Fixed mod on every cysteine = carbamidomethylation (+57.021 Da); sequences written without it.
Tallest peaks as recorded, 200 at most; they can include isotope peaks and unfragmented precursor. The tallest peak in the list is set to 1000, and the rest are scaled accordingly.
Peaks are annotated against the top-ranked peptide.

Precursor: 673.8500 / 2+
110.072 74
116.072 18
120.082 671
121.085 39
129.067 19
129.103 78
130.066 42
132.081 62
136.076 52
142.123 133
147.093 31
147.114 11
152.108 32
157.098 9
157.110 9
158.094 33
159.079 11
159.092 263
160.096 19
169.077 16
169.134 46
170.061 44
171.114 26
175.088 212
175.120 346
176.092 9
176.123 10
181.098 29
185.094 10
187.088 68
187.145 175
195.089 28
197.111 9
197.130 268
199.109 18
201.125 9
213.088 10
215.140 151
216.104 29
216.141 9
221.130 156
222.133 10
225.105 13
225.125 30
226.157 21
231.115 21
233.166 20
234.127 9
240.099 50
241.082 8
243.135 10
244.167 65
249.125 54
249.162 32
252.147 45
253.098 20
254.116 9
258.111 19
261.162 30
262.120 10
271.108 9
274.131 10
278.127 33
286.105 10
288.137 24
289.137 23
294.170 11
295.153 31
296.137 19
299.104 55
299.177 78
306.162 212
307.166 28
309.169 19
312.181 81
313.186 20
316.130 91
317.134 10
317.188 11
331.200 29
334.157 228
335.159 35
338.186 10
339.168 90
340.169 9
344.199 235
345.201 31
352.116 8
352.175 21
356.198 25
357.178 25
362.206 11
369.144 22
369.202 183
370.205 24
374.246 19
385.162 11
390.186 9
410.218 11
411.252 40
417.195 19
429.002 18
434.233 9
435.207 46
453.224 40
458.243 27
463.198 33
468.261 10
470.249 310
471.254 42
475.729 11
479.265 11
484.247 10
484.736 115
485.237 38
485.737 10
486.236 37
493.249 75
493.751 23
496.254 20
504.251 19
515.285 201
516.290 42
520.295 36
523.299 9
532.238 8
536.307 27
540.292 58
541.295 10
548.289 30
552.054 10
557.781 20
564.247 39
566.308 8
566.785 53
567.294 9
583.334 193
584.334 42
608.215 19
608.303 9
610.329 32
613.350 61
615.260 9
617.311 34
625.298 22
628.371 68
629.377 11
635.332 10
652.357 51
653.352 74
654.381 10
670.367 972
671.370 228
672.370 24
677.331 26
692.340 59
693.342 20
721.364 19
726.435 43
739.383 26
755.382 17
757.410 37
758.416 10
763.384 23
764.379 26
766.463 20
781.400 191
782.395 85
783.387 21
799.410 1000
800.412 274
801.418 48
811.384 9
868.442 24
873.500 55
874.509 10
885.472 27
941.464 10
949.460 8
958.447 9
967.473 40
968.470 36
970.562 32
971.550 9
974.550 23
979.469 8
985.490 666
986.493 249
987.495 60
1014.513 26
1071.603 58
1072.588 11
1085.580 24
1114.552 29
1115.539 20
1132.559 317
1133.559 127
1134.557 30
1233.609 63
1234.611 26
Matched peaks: y1 at 175.120; y2 at 312.181; y3 at 369.202; y4 at 470.249; y5 at 583.334; y6 at 670.367; y7 at 799.410; y8 at 985.490; y8^2 at 493.249; y9 at 1132.559; y9^2 at 566.785; y10 at 1233.609; y10^2 at 617.311; b2 at 215.140; b3 at 362.206; b4 at 548.289; b5 at 677.331; y1-H2O at 157.110; y1-NH3 at 158.094; y2-H2O at 294.170; y2-NH3 at 295.153; y3-NH3 at 352.175; y4-NH3 at 453.224; y5-NH3 at 566.308; y6-H2O at 652.357; y7-H2O at 781.400; y8-H2O at 967.473; y8-H2O^2 at 484.247; y8-NH3^2 at 484.736; y9-H2O at 1114.552; y9-NH3 at 1115.539; y9-H2O^2 at 557.781; y10-H2O^2 at 608.303; b2-H2O at 197.130; b3-H2O at 344.199; a2 at 187.145; a4 at 520.295; int. GH at 195.089; int. SL at 201.125; int. TF-CO at 221.130; int. TF-H2O at 231.115; int. TF at 249.125; int. TGH-H2O at 278.127; int. WE-CO at 288.137; int. TGH at 296.137; int. FW-CO at 306.162; int. WE at 316.130; int. FW at 334.157; int. TFW-H2O at 417.195; int. TFW at 435.207; int. FWE at 463.198; int. TFWE at 564.247; H immonium at 110.072; F immonium at 120.082; W immonium at 159.092; F immonium isotope at 121.085; W immonium isotope at 160.096; y1 isotope at 176.123; b2 isotope at 216.141; int. TF-CO isotope at 222.133; int. FW-CO isotope at 307.166; y2 isotope at 313.186; int. WE isotope at 317.134; int. FW isotope at 335.159; b3-H2O isotope at 345.201; y3 isotope at 370.205; y4 isotope at 471.254; y8-NH3^2 isotope at 485.237; y8-NH3^2 2nd isotope at 485.737; y8^2 isotope at 493.751; y5 isotope at 584.334; y6 isotope at 671.370; y6 2nd isotope at 672.370; y7 isotope at 800.412; y7 2nd isotope at 801.418; y8-H2O isotope at 968.470; y8 isotope at 986.493; y8 2nd isotope at 987.495; y9 isotope at 1133.559; y9 2nd isotope at 1134.557; y10 isotope at 1234.611
Interpretation: ITFWESLTGHR
How sure: high
Calculated mass: 1345.6779 Da
Precursor mass error: +5.6 ppm
Matched intensity: 73%
Cleavages seen: 10 of 10
Protein: Centrosomal protein of 76 kDa (CEP76, Q8TAP6)
Protein's organism: Homo sapiens
Precursor neutral mass: 1345.685 Da
Stretches of unproven order: none

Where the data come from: The sample was prepared from Homo sapiens. Fragmentation method: HCD.